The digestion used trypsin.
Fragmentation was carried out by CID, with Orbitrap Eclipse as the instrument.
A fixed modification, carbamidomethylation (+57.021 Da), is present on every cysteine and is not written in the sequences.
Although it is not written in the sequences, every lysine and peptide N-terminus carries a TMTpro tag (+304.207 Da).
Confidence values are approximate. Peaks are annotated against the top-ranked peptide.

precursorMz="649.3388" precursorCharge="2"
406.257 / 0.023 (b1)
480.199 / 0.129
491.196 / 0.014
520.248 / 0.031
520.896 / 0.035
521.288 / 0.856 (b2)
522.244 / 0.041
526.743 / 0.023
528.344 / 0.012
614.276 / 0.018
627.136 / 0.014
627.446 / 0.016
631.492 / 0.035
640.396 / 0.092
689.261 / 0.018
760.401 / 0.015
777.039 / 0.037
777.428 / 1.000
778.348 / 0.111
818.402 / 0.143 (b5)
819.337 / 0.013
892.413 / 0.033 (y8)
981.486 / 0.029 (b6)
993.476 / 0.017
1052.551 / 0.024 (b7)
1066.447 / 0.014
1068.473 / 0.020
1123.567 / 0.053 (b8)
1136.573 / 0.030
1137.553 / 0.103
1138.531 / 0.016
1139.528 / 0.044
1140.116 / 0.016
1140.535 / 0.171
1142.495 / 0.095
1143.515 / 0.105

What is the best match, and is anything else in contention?
TDPAEYAAR (very high)

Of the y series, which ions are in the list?
y8.

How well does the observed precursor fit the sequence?
m/z (calc) = 649.3390; error = -0.3 ppm.